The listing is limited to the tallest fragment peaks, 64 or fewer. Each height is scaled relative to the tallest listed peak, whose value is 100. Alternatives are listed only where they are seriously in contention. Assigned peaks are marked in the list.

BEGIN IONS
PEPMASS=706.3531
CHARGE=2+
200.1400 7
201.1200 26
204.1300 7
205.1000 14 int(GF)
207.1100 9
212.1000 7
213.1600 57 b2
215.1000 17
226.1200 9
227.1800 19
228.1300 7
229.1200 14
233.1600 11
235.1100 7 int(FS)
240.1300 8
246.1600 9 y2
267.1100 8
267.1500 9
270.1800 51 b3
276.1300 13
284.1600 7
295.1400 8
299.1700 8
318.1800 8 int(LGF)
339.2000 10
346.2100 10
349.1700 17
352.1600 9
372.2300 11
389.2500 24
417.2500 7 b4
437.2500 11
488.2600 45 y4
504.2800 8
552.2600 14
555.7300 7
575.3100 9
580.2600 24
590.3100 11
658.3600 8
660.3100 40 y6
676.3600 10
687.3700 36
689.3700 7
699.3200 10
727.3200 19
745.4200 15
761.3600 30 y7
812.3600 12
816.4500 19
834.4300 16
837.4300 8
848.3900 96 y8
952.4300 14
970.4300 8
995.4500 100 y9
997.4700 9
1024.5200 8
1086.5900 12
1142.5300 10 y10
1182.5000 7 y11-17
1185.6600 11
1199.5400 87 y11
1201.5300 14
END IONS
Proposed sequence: VLGFFSTGDQNAR - 0.99
Modifications: none | Chemical formula: C62H94N18O20 | Bond coverage: 8 of 12 | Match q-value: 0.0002 | Order not fixed by the main ion series: V1-L2, G8-D9, Q10-N11, A12-R13

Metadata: The analysed material came from Rattus norvegicus. Protein digestion was performed with trypsin. Source instrument: Q Exactive HF-X.